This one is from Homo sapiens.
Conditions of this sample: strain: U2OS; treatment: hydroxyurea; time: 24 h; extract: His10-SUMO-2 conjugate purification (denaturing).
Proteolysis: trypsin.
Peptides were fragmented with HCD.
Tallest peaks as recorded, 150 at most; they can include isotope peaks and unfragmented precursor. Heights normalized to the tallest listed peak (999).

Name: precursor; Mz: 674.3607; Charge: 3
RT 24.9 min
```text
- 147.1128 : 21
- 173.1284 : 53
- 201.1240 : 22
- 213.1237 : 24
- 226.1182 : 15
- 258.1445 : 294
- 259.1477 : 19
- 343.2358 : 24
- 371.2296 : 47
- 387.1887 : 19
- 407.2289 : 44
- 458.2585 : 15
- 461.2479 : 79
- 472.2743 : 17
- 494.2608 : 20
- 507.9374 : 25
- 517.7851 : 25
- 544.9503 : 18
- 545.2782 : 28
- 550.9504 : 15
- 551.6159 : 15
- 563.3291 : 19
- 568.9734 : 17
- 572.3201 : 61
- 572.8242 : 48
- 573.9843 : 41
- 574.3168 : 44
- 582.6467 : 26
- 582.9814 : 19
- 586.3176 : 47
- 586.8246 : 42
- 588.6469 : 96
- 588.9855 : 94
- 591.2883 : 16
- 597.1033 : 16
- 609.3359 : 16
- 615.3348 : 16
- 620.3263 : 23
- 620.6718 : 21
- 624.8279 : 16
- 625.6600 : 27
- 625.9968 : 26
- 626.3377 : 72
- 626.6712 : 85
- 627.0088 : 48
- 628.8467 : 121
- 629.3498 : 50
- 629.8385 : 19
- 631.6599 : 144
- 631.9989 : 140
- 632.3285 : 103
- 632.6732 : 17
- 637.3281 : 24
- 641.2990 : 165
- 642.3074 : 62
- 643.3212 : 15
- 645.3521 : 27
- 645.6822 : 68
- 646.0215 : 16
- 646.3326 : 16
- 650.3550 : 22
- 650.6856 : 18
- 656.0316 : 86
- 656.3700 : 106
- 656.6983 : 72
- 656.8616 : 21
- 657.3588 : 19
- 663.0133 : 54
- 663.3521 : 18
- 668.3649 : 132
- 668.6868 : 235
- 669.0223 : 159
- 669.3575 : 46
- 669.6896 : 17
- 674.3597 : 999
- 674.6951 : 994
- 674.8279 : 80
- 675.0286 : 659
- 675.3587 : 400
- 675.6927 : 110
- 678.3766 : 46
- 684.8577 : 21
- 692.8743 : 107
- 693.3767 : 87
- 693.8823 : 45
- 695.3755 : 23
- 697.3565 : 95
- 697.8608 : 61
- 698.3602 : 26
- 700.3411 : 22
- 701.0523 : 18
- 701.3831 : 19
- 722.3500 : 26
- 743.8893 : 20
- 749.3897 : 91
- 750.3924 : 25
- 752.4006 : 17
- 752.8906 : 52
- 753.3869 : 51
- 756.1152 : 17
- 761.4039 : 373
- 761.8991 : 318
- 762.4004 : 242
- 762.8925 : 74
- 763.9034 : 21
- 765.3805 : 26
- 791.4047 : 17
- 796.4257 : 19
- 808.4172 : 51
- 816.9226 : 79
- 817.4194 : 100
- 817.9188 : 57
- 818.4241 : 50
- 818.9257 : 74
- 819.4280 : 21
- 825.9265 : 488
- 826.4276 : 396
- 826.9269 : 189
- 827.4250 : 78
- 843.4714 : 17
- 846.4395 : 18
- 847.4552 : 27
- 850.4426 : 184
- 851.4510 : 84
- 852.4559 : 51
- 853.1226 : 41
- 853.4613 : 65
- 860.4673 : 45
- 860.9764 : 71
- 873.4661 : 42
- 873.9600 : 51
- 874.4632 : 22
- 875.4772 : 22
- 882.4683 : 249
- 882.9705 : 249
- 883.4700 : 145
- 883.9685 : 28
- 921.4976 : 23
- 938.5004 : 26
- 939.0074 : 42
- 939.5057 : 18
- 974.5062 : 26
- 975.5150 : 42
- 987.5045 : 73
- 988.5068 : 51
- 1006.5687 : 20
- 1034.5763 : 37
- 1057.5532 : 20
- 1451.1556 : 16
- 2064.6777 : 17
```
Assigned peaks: y1 +K = 147.1128, y3 +PY = 407.2289, y4 +R = 563.3291, y6 +GE = 749.3897, y7 +T = 850.4426, y8 +H = 987.5045, y8++ = 494.2608, y10++ +RI = 628.8467, y11++ +Q = 692.8743, y12++ +H = 761.4039, y13++ +E = 825.9265, y14++ +I = 882.4683, y14+++ = 588.6469, y15++ +L = 939.0074, y15+++ = 626.3377, y16+++ +G = 645.3521, b3 +SGL = 258.1445, b4 +I = 371.2296, b6 +EH = 637.3281, b7 +Q = 765.3805, b8 +R = 921.4976, b8++ = 461.2479, b9 +I = 1034.5763, b9++ = 517.7851, b10++ +H = 586.3176, y10-NH3++ = 620.3263, y12-H2O++ = 752.4006, y12-NH3++ = 752.8906, y13-H2O++ = 816.9226, y13-NH3++ = 817.4194, y14-H2O++ = 873.4661, y14-NH3++ = 873.9600, b15-H2O++ = 847.4552, a4 = 343.2358, a6 = 609.3359, p-H2O+++ = 668.3649, p-NH3+++ = 668.6868, p+++ = 674.3597, b3 M+1 = 259.1477, b10++ M+1 = 586.8246, y14+++ M+1 = 588.9855, y15+++ M+1 = 626.6712, y15+++ M+2 = 627.0088, y10++ M+1 = 629.3498, p-NH3+++ M+1 = 669.0223, p-NH3+++ M+2 = 669.3575, p-NH3+++ M+3 = 669.6896, p+++ M+1 = 674.6951, p+++ M+2 = 675.0286, p+++ M+3 = 675.3587, y11++ M+1 = 693.3767, y11++ M+2 = 693.8823, y6 M+1 = 750.3924, y12-NH3++ M+1 = 753.3869, y12++ M+1 = 761.8991, y12++ M+2 = 762.4004, y13-NH3++ M+1 = 817.9188, y13-NH3++ M+2 = 818.4241, y13-NH3++ M+3 = 818.9257, y13++ M+1 = 826.4276, y13++ M+2 = 826.9269, y13++ M+3 = 827.4250, y7 M+1 = 851.4510, y7 M+2 = 852.4559, y14-NH3++ M+1 = 874.4632, y14++ M+1 = 882.9705, y14++ M+2 = 883.4700, y14++ M+3 = 883.9685, y15++ M+1 = 939.5057, y8 M+1 = 988.5068
Shortlist: {"SGLIEHQRIHTGERPYK": "almost certain, 99%"}
Chemical formula: C88H141N29O26 | Error: +0.0 ppm | Matched intensity: 75% | Backbone bonds with an ion: 14 of 16 | From protein: Zinc finger protein with KRAB and SCAN domains 8 (ZKSCAN8, Q15776) | Location: 503-519 | Measured neutral mass: 2020.060 Da | Stretches of unproven order: G12-E13, P15-Y16